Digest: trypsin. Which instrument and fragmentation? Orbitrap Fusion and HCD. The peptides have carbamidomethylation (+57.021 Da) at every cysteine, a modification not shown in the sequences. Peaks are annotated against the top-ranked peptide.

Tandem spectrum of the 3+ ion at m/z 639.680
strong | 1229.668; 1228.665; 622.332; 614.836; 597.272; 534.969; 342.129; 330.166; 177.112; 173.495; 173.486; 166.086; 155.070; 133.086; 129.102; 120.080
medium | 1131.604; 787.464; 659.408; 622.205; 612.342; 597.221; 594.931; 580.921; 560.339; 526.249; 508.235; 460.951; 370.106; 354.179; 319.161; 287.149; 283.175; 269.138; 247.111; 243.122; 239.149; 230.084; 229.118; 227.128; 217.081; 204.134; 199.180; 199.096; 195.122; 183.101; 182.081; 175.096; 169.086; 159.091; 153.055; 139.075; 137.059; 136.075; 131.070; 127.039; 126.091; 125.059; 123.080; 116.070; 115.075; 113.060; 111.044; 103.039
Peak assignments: y2 (204.134), y3 (319.161), y5 (560.339), y6 (659.408), y7 (787.464), y10 (1131.604), y11 (1228.665), y11(2+) (614.836), b2 (247.111), y1-H2O (129.102), immonium W (159.091), y11 M+1 (1229.668)
Match: VM[Oxidation]TDLLPGTWQVLKDGK
Chance of being right: 0.99
Modified residues: oxidation on M2; Formula: C86H141N21O26S; Calculated mass: 1916.0077 Da; Matched intensity: 22%; Backbone bonds with an ion: 8 of 16; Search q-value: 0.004; Termini: one end was not made by the enzyme; Order not fixed by the main ion series: V1-M2, T3-L6, G8-W10, L13-K14, G16-K17